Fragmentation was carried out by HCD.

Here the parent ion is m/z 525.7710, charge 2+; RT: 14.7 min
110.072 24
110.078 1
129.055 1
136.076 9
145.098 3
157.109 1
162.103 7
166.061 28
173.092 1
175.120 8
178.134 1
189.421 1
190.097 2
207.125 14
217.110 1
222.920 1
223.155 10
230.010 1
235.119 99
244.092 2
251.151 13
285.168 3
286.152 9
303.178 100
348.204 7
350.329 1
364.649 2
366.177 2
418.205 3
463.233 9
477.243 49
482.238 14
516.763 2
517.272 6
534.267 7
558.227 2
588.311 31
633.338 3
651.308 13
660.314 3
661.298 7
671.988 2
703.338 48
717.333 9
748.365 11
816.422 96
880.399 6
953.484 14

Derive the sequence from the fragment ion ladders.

Precursor at m/z 525.7710 and 2+, hence neutral mass 1049.527 Da.

The y ladder begins at 19.018 (water plus a proton) and is read from the C-terminus:
y1 175.120: +156.102 = R
y2 303.178: +128.058 = Q
y3 418.205: +115.027 = D
y4 517.272: +99.067 = V
y5 588.311: +71.039 = A
y6 703.338: +115.027 = D
y7 816.422: +113.084 = L/I
y8 953.484: +137.062 = H
Whole peptide (MH+) minus the last y ion: 97.05 = P

b ions read from the N-terminal end; the starting point is a proton (1.007):
b2 235.119: +234.112 = a gap that could be A + Y, or F + S, or H + P
b3 348.204: +113.085 = L/I
b4 463.233: +115.029 = D
b5 534.267: +71.034 = A
b6 633.338: +99.071 = V
b7 748.365: +115.027 = D
Delta mass, final b ion to full peptide (MH+ minus water): 284.16 = a gap that could be Q + R

The matched peptide is PHLDAVDQR, calculated mass 1049.525 Da. The masses do not tell L from I, so that choice is not read from the ladders.

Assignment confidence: 99%
Annotation: {"y2": 303.178, "b2": 235.119, "y7": 816.422, "y8++": 477.243, "y6": 703.338, "y5": 588.311, "imm H": 110.072, "a2": 207.125, "y8": 953.484, "int HL": 251.151, "b7": 748.365, "int HL-CO": 223.155, "b4": 463.233, "y2-NH3": 286.152, "y1": 175.120, "b3": 348.204, "b5": 534.267, "y4": 517.272, "y2-H2O": 285.168, "y3": 418.205, "b6": 633.338, "int HLD": 366.177, "p-H2O++": 516.763, "int DQ": 244.092, "y1-H2O": 157.109, "b2-H2O": 217.110}